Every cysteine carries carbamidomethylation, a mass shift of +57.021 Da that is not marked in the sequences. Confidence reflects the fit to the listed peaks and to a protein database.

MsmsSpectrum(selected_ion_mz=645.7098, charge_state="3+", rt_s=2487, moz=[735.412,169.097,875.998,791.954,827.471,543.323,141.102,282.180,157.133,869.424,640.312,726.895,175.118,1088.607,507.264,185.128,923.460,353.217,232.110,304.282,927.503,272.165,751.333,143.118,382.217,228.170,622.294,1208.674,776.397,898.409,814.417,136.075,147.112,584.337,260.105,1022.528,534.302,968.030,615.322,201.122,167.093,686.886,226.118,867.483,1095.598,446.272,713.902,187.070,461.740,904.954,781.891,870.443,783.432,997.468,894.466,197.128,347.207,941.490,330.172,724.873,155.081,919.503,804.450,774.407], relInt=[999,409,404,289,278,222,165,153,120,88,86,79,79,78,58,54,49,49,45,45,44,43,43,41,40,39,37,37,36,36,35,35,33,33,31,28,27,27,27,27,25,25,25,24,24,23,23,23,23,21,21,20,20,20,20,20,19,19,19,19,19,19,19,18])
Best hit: ALPALPQRPTSFLPVTAR, 99%
Formula: C89H147N25O23
Mass error: -1.3 ppm
Bonds covered: 9 of 17
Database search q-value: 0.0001
Organism: Toxoplasma gondii
Residues whose order the peaks leave open: A1-L2, Q7-R8, P9-L13, V15-A17
Assignments: y1 = 175.12; y4 = 446.27; y5 = 543.32; y5++ = 272.17; y10 = 1088.61; y12++ = 686.89; y13++ = 735.41; y14++ = 791.95; y15++ = 827.47; y16++ = 876.00; y16+++ = 584.34; b2 = 185.13; b3 = 282.18; b4 = 353.22; y13-NH3++ = 726.90; y16-NH3++ = 867.48; a2 = 157.13; PA-CO internal = 141.10; PA internal = 169.10; PV internal = 197.13; VT internal = 201.12; PQ internal = 226.12; PQR internal = 382.22

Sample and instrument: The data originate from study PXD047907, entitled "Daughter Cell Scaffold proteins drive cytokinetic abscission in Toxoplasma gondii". Sample: Toxoplasma gondii GT1. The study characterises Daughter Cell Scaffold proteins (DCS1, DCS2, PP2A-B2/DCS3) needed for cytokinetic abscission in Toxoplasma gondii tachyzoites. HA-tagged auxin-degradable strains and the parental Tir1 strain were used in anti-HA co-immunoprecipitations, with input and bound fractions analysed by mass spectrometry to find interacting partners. Conditions of this sample: material: tachyzoites. Protease used: trypsin. The instrument in this experiment was Q Exactive.